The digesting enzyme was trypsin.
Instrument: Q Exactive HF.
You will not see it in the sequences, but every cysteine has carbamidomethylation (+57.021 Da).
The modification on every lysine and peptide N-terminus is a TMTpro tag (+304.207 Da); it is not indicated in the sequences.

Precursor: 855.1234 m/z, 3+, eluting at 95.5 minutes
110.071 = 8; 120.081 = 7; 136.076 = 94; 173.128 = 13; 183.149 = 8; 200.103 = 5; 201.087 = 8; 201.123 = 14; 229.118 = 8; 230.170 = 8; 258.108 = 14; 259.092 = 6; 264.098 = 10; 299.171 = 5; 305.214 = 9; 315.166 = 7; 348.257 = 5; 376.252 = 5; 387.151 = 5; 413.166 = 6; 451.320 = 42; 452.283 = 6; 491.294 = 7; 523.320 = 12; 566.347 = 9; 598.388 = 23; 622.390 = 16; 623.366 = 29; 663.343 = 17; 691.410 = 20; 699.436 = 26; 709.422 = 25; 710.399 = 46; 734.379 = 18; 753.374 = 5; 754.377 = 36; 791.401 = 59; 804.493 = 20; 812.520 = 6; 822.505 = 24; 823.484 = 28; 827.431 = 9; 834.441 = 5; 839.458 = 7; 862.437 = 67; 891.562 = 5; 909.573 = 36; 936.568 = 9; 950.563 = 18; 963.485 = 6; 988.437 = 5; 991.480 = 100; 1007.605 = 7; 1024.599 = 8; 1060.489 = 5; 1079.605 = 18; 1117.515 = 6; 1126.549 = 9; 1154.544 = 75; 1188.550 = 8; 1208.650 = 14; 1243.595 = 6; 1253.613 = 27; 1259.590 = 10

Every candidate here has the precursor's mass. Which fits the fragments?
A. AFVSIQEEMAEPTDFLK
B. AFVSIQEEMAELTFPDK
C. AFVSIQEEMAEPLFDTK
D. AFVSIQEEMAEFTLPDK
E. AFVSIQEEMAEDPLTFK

The answer is E.

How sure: very strong, 99%
Peaks accounted for: [(862.437, "y12-H2O^2"), (451.320, "y1"), (909.573, "y5"), (699.436, "y3"), (709.422, "b4"), (822.505, "b5"), (598.388, "y2"), (691.410, "b4-H2O"), (804.493, "b5-H2O"), (1079.605, "b7"), (950.563, "b6"), (622.390, "b3"), (1208.650, "b8"), (523.320, "b2"), (305.214, "intact tag"), (1024.599, "y6"), (120.081, "immonium F"), (413.166, "int(AEDP)"), (812.520, "y4"), (387.151, "int(QEE)"), (376.252, "b1"), (891.562, "y5-H2O"), (348.257, "a1")]